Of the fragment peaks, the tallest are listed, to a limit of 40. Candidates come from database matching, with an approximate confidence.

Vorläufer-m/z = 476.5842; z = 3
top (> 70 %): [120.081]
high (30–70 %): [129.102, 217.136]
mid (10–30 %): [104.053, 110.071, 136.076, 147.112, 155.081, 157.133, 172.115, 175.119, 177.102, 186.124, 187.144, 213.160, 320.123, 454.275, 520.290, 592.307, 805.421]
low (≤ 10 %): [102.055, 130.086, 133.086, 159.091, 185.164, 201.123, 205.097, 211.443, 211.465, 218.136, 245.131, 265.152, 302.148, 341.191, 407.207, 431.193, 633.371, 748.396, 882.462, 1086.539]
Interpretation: MIPGFEEGILGHK 99%
Mods: none
Formula: C65H102N16O18S
Mass error: +2.0 ppm
Explained intensity: 60%
Backbone bonds with an ion: 6 of 12
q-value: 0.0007
Labelled peaks:
| m/z | ion |
|---|---|
| 120.08 | Imm-F |
| 217.14 | a2 |
| 129.10 | y1-18 |
| 155.08 | internal PG |
| 110.07 | Imm-H |
| 592.31 | y11^2 |
| 104.05 | Imm-M |
| 177.10 | internal GF-28 |
| 454.28 | y4 |
| 147.11 | y1 |
| 1086.54 | y10 |
| 431.19 | internal PGFE |
| 341.19 | y3 |
| 245.13 | b2 |
| 205.10 | internal GF |
| 130.09 | y1-17 |
| 302.15 | internal PGF |
| 102.06 | Imm-E |
| 882.46 | y8 |

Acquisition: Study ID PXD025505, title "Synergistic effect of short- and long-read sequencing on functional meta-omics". Recorded for this sample: organism: human gut metagenome; material: feces; clinical group: healthy; extract: protein fraction from sequential DNA/RNA/protein extraction, in-gel tryptic digest. The sample was digested using trypsin. The experiment used Q Exactive HF as its mass spectrometer.